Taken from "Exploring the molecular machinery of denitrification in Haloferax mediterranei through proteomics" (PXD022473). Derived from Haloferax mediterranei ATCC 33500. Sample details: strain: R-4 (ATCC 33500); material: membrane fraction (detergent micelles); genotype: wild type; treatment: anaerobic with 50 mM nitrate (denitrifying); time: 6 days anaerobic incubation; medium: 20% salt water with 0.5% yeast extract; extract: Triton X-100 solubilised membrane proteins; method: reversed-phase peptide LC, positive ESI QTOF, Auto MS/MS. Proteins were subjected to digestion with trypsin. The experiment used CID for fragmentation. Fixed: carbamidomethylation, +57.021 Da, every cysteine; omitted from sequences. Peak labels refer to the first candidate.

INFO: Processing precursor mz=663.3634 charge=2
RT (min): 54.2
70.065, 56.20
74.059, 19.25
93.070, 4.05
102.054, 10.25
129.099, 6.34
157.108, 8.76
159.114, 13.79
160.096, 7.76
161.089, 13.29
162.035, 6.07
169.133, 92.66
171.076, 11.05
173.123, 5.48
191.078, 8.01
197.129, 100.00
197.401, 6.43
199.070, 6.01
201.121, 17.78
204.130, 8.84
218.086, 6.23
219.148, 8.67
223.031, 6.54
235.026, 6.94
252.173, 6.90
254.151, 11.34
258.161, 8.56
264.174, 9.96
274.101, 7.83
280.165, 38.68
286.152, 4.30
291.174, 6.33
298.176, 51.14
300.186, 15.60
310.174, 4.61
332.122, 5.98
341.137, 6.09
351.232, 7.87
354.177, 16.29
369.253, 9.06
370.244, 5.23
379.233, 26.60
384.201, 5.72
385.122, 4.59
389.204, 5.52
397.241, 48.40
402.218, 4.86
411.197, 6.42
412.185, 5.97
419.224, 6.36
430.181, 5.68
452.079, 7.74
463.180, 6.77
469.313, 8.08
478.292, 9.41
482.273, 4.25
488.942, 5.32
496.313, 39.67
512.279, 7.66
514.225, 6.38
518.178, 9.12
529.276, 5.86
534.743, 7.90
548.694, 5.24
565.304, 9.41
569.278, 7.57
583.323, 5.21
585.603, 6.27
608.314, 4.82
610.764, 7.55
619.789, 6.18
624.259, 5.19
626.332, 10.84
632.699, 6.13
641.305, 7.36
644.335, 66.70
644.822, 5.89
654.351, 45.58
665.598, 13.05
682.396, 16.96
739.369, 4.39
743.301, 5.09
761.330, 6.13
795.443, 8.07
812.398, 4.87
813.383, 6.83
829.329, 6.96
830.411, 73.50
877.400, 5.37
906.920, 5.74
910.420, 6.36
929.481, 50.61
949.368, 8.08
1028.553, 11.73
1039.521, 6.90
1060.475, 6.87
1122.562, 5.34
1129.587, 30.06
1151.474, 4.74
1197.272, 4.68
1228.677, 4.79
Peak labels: y4 (419.224) | y6 +PQ (644.335) | y7 +W (830.411) | y8 +V (929.481) | y9 +V (1028.553) | y10 +T (1129.587) | y10²⁺ (565.304) | y11 +V (1228.677) | b2 +PV (197.129) | b3 +T (298.176) | b4 +V (397.241) | b5 +V (496.313) | b6 +W (682.396) | y5-H2O (529.276) | y6-H2O (626.332) | y7-H2O (812.398) | y7-NH3 (813.383) | b3-H2O (280.165) | b4-H2O (379.233) | a2 (169.133) | precursor-H2O²⁺ (654.351) | int(VT) (201.121) | int(PQQ) (354.177) | int(VVWP) (482.273) | immonium P (70.065) | immonium T (74.059)
Hits:
#1 PVTVVWPQQSGK (0.99)
Modifications: none | Monoisotopic mass: 1324.7139 Da | Precursor mass error: -1.3 ppm | Bond coverage: 7 of 11 | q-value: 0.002 | Protein match: Extracellular solute-binding protein (rbsB-2, I3R826) | Stretches of unproven order: P7-Q8, Q9-K12